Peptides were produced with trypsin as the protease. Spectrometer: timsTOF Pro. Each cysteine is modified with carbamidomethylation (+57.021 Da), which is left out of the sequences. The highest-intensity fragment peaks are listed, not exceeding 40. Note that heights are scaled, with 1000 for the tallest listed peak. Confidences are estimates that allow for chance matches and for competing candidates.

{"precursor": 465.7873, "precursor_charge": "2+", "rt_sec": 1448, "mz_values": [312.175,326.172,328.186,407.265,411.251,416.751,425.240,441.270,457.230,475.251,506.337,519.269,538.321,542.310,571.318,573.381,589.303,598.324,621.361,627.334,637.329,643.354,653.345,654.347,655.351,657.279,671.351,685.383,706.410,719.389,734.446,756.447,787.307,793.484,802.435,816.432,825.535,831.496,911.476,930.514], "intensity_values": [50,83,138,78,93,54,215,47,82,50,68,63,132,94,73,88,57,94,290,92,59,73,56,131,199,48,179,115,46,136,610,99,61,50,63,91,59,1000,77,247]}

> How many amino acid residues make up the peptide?
It contains 8 residues.

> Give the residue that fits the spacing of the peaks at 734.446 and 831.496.
Between the peaks lies a gap of 97.050, matching proline (P), for which the residue mass is 97.053.

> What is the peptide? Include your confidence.
VPLDVIFK
Confidence: confident, 99%

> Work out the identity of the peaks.
326.172 = internal-PLD; 328.186 = internal-LDV; 407.265 = y3; 425.240 = b4; 441.270 = internal-LDVI; 506.337 = y4; 538.321 = internal-PLDVI; 621.361 = y5; 734.446 = y6; 831.496 = y7

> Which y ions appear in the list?
y3, y4, y5, y6 and y7.

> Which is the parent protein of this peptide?
Lysosome-associated membrane glycoprotein 2 (Lamp2, P17047), residues 141 to 148.